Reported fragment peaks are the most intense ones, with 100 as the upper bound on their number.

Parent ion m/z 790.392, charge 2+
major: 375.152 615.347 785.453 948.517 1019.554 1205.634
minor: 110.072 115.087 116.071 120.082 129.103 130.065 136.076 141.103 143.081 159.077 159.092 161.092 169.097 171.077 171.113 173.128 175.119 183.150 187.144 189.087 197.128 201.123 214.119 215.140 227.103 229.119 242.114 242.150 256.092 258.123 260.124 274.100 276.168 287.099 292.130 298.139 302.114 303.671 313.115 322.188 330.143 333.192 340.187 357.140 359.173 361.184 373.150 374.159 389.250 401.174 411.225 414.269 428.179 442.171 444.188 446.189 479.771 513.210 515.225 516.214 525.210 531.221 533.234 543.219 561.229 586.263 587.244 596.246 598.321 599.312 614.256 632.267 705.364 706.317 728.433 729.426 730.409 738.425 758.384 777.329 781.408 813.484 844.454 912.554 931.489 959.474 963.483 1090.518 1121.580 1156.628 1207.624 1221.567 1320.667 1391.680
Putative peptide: TSADWAYGLPELTR - 99%
Modifications: none
Monoisotopic mass: 1578.7678 Da
Backbone bonds with an ion: 11 of 13
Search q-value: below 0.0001
Precursor neutral mass: 1578.769 Da
Annotation: 948.517 (y8), 785.453 (y7), 1019.554 (y9), 615.347 (y5), 375.152 (b4), 1205.634 (y10), 159.092 (immonium W), 189.087 (b2), 242.114 (b3-H2O), 171.077 (b2-H2O), 175.119 (y1), 728.433 (y6), 1320.667 (y11), 373.150 (int(ADW)), 302.114 (int(DW)), 598.321 (y5-NH3), 632.267 (b6), 161.092 (a2), 136.076 (immonium Y), 614.256 (b6-H2O), 389.250 (y3), 533.234 (a5), 357.140 (b4-H2O), 561.229 (b5), 543.219 (b5-H2O), 276.168 (y2), 258.123 (int(WA)), 159.077 (int(SA)), 227.103 (int(PE)), 444.188 (int(ADWA)), 187.144 (int(LT-CO)), 340.187 (int(LPE)), 197.128 (int(LT-H2O)), 260.124 (b3), 171.113 (int(GL)), 777.329 (b7-H2O), 931.489 (y8-NH3), 292.130 (int(AYG)), 215.140 (int(LT))

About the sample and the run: Source species: Burkholderia sp. H5.7(2011). Experimental condition: strain: SRS-46; genome: SAMN08567954; material: cells; treatment: untreated (no uranium); dose: 0 µM uranium; time: 1 day; medium: 4 M medium with 0.04% yeast extract. The peptides result from digestion with trypsin. Analysis was carried out on Q Exactive.